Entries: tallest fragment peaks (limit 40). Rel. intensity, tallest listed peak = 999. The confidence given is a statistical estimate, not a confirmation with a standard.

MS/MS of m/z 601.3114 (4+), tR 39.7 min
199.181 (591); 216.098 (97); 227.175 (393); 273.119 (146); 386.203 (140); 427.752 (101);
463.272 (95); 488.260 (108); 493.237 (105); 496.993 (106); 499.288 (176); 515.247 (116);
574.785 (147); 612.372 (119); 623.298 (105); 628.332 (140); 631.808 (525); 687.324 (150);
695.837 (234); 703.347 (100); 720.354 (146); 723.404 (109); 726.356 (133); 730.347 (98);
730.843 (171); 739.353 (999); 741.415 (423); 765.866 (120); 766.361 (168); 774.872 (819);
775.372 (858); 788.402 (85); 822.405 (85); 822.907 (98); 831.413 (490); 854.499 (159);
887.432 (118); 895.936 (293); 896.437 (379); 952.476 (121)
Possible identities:
#1 ILSGGALELASQNTDKTSQNQAR [99%]
Chemical formula: C98H168N32O38
Error: -1.3 ppm
Intensity explained: 88%
Measured neutral mass: 2401.216 Da
Order taken from the database: S3-A6, T14-T17, S18-Q19, N20-R23
Peak assignments:
199.181 (591) a2; 216.098 (97) internal-SQ; 227.175 (393) b2; 273.119 (146) internal-SGGA; 386.203 (140) n/a; 427.752 (101) n/a;
463.272 (95) n/a; 488.260 (108) y4; 493.237 (105) y13^3+; 496.993 (106) n/a; 499.288 (176) b6; 515.247 (116) n/a;
574.785 (147) y10^2+; 612.372 (119) b7; 623.298 (105) y11-17^2+; 628.332 (140) n/a; 631.808 (525) y11^2+; 687.324 (150) y12-17^2+;
695.837 (234) y12^2+; 703.347 (100) y6; 720.354 (146) n/a; 723.404 (109) b8-18; 726.356 (133) n/a; 730.347 (98) y13-18^2+;
730.843 (171) y13-17^2+; 739.353 (999) y13^2+; 741.415 (423) b8; 765.866 (120) y14-18^2+; 766.361 (168) y14-17^2+; 774.872 (819) y14^2+;
775.372 (858) y14^2+ isotope; 788.402 (85) n/a; 822.405 (85) y15-18^2+; 822.907 (98) y15-17^2+; 831.413 (490) y15^2+; 854.499 (159) b9;
887.432 (118) n/a; 895.936 (293) y16^2+; 896.437 (379) y16^2+ isotope; 952.476 (121) y17^2+

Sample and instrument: Organism: Homo sapiens. For digestion, trypsin was used. Fragmentation method: HCD.